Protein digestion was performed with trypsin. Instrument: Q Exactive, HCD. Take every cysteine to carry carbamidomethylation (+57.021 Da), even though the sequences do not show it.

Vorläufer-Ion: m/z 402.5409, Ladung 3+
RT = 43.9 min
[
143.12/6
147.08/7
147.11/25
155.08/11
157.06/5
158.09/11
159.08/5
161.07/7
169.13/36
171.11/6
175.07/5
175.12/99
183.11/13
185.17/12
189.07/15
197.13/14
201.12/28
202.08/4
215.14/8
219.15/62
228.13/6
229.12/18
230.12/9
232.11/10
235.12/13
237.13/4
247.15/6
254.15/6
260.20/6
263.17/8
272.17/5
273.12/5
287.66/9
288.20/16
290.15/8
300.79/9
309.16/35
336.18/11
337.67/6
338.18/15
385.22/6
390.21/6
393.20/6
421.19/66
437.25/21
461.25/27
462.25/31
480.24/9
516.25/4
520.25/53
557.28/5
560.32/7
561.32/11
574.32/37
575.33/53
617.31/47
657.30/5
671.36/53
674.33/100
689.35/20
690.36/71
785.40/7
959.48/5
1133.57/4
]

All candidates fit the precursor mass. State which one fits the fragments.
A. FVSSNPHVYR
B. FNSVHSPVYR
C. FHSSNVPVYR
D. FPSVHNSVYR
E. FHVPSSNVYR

A, that is, FVSSNPHVYR.

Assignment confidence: secure
Ions assigned: y1 at 175.12, y2 at 338.18, y3 at 437.25, y4++ at 287.66, y5 at 671.36, y5++ at 336.18, y6 at 785.40, y6++ at 393.20, y8 at 959.48, y8++ at 480.24, b2 at 247.15, b9++ at 516.25, y1-NH3 at 158.09, y4-NH3 at 557.28, a2 at 219.15